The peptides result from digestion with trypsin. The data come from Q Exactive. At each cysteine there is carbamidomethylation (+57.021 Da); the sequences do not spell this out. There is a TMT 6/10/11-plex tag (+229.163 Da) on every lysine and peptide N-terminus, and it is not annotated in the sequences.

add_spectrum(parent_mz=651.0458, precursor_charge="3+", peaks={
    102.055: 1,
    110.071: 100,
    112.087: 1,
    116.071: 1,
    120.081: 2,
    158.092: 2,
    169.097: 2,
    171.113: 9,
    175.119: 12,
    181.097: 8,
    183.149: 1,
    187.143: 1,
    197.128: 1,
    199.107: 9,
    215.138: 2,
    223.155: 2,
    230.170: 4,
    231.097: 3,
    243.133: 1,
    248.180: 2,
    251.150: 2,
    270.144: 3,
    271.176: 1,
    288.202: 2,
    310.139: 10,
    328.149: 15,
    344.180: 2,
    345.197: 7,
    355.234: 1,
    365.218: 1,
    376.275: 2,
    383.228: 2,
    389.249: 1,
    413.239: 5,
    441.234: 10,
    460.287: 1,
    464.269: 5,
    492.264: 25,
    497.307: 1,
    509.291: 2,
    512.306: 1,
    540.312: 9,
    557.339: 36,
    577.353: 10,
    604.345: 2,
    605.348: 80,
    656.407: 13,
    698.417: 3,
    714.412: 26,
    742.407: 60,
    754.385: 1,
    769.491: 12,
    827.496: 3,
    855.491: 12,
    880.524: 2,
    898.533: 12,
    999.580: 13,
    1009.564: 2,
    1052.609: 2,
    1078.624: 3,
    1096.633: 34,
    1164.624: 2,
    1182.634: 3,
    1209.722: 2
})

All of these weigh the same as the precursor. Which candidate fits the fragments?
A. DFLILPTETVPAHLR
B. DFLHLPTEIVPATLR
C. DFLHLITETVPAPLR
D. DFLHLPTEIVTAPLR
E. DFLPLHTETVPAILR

Answer: B

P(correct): 99%
Peak labels: immonium E at 102.055 | immonium H at 110.071 | immonium R-NH3 at 112.087 | immonium F at 120.081 | y1-NH3+ at 158.092 | internal-PA at 169.097 | internal-PT-CO at 171.113 | y1+ at 175.119 | internal-PT-H2O at 181.097 | internal-TL-CO at 187.143 | internal-VP at 197.128 | internal-PT at 199.107 | internal-TL at 215.138 | internal-LH-CO at 223.155 | whole tag at 230.170 | internal-TE at 231.097 | internal-EI at 243.133 | internal-LH at 251.150 | internal-PAT at 270.144 | y2-NH3+ at 271.176 | y2+ at 288.202 | internal-PTE-H2O at 310.139 | internal-PTE at 328.149 | internal-TEI at 344.180 | b1+ at 345.197 | internal-PATL at 383.228 | y3+ at 389.249 | internal-LPTE at 441.234 | y4+ at 460.287 | a2+ at 464.269 | b2+ at 492.264 | y5-NH3+ at 540.312 | y5+ at 557.339 | a3+ at 577.353 | b3+ at 605.348 | y6+ at 656.407 | a4+ at 714.412 | b4+ at 742.407 | y7+ at 769.491 | a5+ at 827.496 | b5+ at 855.491 | y8-H2O+ at 880.524 | y8+ at 898.533 | y9+ at 999.580 | y10-H2O+ at 1078.624 | y10+ at 1096.633 | b8-H2O+ at 1164.624 | b8+ at 1182.634 | y11+ at 1209.722